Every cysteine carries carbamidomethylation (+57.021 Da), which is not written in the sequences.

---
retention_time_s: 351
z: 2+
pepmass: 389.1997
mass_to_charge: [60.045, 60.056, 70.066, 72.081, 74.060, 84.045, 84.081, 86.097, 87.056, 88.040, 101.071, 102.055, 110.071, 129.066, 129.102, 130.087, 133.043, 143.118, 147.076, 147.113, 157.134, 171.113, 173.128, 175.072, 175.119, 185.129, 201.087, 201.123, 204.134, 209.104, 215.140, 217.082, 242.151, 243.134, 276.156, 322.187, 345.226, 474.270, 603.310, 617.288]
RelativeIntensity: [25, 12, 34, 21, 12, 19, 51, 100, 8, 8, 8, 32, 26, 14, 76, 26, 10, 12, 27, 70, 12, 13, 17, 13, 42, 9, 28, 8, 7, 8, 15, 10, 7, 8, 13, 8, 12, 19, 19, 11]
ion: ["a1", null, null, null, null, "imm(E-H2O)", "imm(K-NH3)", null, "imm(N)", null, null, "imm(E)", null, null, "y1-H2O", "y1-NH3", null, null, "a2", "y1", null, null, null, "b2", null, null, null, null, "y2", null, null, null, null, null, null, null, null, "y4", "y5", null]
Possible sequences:
- SSENRGK	0.95
PTMs: none
Elemental formula: C29H52N12O13
Error: +9.2 ppm
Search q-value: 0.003
Source protein: Uncharacterized protein (Il6ra, V9H161)
Residues: 168-174
Species: Mus musculus
Observed mass: 776.385 Da

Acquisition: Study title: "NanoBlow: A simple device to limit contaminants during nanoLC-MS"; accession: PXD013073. The sample derives from Mus musculus. Conditions of this sample: material: brain tryptic digest; dose: 100 ng peptide injected. The protease here was trypsin. Setup: Q Exactive, HCD.